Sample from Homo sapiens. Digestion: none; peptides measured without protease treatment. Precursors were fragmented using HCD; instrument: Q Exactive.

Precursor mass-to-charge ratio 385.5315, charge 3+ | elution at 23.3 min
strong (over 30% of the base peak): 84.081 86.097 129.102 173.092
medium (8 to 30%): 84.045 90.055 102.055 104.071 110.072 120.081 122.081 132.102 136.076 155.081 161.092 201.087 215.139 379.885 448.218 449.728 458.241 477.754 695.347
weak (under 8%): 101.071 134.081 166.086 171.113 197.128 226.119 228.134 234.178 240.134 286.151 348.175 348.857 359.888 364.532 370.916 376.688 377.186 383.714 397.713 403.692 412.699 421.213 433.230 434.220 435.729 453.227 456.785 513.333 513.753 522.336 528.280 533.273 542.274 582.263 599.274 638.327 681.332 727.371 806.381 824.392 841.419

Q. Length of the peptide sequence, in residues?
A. Its length is 11 residues.

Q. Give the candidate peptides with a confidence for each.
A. AEINKSDHVAA (confidence 99%)

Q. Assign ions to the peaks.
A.
- 84.045: immonium E-H2O
- 84.081: immonium K-NH3
- 86.097: immonium L/I
- 90.055: y1
- 102.055: immonium E
- 110.072: immonium H
- 161.092: y2
- 173.092: a2
- 201.087: b2
- 412.699: y8-NH3^2+
- 421.213: y8^2+
- 448.218: b8^2+
- 477.754: y9^2+
- 533.273: b10^2+
- 542.274: y10^2+
- 599.274: y6
- 727.371: y7
- 824.392: y8-NH3
- 841.419: y8

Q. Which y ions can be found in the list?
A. y1, y2, y6, y7, y8, y9 and y10.

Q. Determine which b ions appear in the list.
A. b2, b8 and b10.